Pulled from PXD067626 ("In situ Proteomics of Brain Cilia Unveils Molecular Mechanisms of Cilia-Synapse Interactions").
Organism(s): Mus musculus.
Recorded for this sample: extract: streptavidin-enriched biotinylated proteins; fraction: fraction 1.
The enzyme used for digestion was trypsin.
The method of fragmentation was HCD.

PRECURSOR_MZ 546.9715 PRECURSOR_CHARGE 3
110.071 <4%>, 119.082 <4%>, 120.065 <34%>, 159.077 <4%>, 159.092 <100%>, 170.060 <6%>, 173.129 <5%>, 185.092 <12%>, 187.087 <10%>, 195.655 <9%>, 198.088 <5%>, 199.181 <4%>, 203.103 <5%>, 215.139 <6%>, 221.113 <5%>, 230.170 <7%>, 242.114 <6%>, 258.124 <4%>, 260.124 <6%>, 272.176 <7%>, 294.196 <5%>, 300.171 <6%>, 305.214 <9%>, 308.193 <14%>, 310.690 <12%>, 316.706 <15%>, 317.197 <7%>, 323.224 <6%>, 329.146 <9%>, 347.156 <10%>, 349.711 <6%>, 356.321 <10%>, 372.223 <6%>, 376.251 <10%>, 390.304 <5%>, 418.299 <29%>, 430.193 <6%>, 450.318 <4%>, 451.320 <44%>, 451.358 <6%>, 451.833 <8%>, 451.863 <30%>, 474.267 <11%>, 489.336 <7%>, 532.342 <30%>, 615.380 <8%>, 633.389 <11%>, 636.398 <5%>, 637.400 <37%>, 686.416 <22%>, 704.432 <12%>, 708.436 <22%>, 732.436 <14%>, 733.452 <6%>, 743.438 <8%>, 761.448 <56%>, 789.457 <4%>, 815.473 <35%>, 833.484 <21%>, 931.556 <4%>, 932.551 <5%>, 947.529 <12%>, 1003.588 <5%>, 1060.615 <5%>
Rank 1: (+304.21)-INTQWLLTSGTT - confident
Modified residues: a TMTpro tag on the N-terminus; Calculated monoisotopic mass: 1637.8949 Da; Mass error: -1.4 ppm; Share of listed intensity explained: 41%; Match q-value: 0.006; From protein: Streptavidin (P22629); Protein positions: 128-139; Organism: Streptomyces avidinii; Observed mass: 1637.893 Da
Peak assignments: y1 (120.065), y2 (221.113), b1 (418.299), b2 (532.342), b3 (633.389), b4 (761.448), b5 (947.529), b6 (1060.615), y2-H2O (203.103), y3-H2O (260.124), y4-H2O (347.156), b3-H2O (615.380), b4-H2O (743.438), a1 (390.304), a4 (733.452), imm(W) (159.092), intact tag (305.214)